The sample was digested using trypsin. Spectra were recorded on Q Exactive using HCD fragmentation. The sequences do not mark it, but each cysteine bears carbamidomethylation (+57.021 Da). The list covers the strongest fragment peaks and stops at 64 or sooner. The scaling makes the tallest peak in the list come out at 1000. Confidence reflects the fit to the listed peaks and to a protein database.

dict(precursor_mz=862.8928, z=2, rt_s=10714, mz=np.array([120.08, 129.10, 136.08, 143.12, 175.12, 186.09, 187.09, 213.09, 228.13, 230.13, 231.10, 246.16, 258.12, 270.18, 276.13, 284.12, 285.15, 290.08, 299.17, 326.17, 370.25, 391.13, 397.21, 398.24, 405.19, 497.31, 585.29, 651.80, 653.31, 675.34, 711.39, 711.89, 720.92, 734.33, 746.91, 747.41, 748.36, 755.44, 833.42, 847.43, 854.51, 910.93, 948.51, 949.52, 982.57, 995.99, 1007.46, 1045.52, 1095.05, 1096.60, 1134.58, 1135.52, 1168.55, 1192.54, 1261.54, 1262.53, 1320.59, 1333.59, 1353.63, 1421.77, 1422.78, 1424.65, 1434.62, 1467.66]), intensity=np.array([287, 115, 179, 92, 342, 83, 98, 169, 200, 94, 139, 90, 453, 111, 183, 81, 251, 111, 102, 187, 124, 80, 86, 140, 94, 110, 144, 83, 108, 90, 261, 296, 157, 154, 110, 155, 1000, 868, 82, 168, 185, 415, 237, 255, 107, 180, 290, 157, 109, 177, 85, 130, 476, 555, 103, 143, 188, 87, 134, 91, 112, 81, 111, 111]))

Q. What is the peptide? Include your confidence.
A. AWFQGQCVPFEEAR
Confidence: 0.99

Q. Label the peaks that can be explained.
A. {"120.08": "imm(F)", "175.12": "y1", "230.13": "a2", "246.16": "y2", "258.12": "b2", "405.19": "b3", "651.80": "y11-H2O²⁺", "734.33": "y12²⁺", "748.36": "y6", "847.43": "y7", "1007.46": "y8", "1135.52": "y9", "1192.54": "y10", "1320.59": "y11", "1467.66": "y12"}

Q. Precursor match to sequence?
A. The error is -3.8 ppm relative to the theoretical m/z of 862.8961.

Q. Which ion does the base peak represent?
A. m/z 748.36 represents y6, namely the last 6 residues (PFEEAR), charge 1+.

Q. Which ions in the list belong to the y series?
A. y1, y2, y6, y7, y8, y9, y10, y11 and y12.

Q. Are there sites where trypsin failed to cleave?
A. No missed sites.